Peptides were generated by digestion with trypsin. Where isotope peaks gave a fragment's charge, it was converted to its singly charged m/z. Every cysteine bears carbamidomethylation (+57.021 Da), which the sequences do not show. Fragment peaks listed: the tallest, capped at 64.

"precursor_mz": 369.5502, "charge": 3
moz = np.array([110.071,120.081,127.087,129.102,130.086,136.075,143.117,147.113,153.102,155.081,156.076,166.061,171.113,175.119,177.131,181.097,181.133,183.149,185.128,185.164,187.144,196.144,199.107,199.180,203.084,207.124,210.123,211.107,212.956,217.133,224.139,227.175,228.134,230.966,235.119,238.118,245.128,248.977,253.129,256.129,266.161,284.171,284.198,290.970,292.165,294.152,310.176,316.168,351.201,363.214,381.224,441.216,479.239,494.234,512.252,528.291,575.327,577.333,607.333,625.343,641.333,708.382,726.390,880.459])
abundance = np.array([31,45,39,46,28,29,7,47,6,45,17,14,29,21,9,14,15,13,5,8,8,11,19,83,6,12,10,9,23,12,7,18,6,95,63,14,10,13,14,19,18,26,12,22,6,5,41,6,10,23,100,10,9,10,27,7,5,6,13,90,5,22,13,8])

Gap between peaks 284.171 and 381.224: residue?
The gap amounts to 97.053; the matching residue is proline (P) at residue mass 97.053.

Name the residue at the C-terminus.
K = lysine.

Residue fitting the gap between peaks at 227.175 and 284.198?
Observed 57.023, residue mass 57.021, matched to glycine (G).

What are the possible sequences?
#1 ILGPTPFPHK [99%]

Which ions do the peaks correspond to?
immonium H = 110.071; immonium F = 120.081; y1-H2O = 129.102; y1-NH3 = 130.086; y1 = 147.113; a2 = 199.180; b2 = 227.175; int(GPT-H2O) = 238.118; int(GPT) = 256.129; y2-H2O = 266.161; y2 = 284.171; b3 = 284.198; y3-H2O = 363.214; y3 = 381.224; int(PFPH) = 479.239; y4 = 528.291; y5 = 625.343; y6-H2O = 708.382; y6 = 726.390; y8 = 880.459